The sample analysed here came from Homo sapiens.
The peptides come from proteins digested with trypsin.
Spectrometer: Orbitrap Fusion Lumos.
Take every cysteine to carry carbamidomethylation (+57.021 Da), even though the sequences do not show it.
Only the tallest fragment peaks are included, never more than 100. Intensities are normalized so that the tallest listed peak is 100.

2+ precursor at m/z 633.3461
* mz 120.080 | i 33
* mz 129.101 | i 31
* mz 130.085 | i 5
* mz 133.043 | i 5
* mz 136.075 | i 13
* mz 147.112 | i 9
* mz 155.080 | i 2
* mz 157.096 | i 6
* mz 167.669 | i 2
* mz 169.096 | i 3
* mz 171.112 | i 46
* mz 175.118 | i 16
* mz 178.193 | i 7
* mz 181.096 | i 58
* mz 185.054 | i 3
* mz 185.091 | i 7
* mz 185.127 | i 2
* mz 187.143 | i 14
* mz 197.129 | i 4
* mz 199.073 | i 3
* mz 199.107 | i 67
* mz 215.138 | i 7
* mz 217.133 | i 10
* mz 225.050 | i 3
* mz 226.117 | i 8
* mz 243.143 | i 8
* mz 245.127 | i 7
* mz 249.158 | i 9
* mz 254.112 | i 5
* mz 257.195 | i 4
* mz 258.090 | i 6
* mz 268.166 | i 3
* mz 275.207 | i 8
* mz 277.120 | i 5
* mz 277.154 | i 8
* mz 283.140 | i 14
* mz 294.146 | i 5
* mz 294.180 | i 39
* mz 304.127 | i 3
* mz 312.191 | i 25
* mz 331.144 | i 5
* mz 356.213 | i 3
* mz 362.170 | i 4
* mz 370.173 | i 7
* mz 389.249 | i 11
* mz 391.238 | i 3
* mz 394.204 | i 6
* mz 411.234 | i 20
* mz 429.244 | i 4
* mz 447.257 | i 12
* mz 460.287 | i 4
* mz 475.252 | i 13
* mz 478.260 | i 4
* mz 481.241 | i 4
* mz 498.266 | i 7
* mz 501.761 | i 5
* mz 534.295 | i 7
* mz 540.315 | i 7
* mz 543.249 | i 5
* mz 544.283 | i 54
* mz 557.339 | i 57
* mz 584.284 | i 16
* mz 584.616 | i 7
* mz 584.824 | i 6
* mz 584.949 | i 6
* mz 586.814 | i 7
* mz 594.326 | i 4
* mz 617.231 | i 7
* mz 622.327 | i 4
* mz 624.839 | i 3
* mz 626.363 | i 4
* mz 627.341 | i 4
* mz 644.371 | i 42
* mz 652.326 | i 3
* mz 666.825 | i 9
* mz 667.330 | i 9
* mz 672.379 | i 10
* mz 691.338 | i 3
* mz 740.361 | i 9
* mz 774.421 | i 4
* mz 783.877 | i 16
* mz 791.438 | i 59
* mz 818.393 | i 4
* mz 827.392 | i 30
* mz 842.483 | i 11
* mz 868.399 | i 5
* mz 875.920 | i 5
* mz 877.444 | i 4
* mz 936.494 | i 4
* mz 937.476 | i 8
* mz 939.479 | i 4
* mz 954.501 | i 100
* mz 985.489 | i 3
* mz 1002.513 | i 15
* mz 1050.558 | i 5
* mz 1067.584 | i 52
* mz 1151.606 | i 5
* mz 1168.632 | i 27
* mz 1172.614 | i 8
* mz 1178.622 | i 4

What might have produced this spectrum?
PTIYFSPANKK
Match confidence: almost certain
Other possibilities: none close

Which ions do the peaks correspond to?
120.080 -> imm(F); 129.101 -> y1-H2O; 130.085 -> y1-NH3; 136.075 -> imm(Y); 147.112 -> y1; 157.096 -> int. SP-CO; 169.096 -> int. PA; 171.112 -> a2; 181.096 -> b2-H2O; 185.091 -> int. SP; 187.143 -> int. TI-CO; 197.129 -> int. TI-H2O; 199.107 -> b2; 215.138 -> int. TI; 243.143 -> int. NK; 249.158 -> int. IY-CO; 257.195 -> y2-H2O; 275.207 -> y2; 277.154 -> int. IY; 283.140 -> int. PAN; 294.180 -> b3-H2O; 312.191 -> b3; 370.173 -> int. SPAN; 389.249 -> y3; 411.234 -> int. PANK; 447.257 -> a4; 460.287 -> y4; 475.252 -> b4; 534.295 -> y9^2; 540.315 -> y5-NH3; 557.339 -> y5; 584.824 -> y10^2; 594.326 -> a5; 622.327 -> b5; 624.839 -> precursor-NH3^2; 626.363 -> y6-H2O; 627.341 -> y6-NH3; 644.371 -> y6; 691.338 -> b6-H2O; 791.438 -> y7; 877.444 -> b8; 936.494 -> y8-H2O; 937.476 -> y8-NH3; 954.501 -> y8; 1050.558 -> y9-NH3; 1067.584 -> y9; 1151.606 -> y10-NH3; 1168.632 -> y10

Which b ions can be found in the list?
b2, b3, b4, b5 and b8.

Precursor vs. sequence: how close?
From the calculated m/z, 633.3481, an error of -3.1 ppm follows.

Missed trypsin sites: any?
Number missed: 1, directly after K10.

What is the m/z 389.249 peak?
Identity of m/z 389.249: y3 - the last 3 residues (NKK), charge 1+.